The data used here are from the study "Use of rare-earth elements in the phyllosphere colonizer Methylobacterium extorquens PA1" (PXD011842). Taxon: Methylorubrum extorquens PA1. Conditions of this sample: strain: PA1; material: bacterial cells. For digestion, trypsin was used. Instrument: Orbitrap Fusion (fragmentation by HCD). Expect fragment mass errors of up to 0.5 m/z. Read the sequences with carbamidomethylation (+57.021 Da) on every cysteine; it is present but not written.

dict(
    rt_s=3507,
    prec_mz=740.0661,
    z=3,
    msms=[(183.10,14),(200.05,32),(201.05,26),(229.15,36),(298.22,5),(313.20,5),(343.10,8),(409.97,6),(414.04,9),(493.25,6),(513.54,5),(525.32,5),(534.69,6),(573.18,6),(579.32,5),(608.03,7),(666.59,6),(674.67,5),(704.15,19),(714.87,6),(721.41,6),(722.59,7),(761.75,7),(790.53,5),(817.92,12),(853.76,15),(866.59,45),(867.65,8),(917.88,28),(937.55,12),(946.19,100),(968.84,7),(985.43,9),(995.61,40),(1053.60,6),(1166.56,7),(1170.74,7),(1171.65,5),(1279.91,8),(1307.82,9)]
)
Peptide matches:
1. DLVGGAAIDVHGKPLADETLAR (almost certain, 99%)
Mods: none | Calculated mass: 2217.1753 Da | Precursor mass error: +0.5 ppm | Cleavages seen: 10 of 21 | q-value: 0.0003 | Neutral mass: 2217.176 Da
Identified fragments: b2 at 229.15, y9^2+ at 493.25, b6 at 513.54, y13^2+ or y6 at 704.15, b15^2+ at 722.59, y14^2+ at 761.75, y15^2+ at 817.92, y16^2+ at 853.76, y18^2+ at 917.88, y19^2+ at 946.19, y9 at 985.43, y20^2+ at 995.61, y11 at 1170.74, y11 isotope at 1171.65, y12 at 1307.82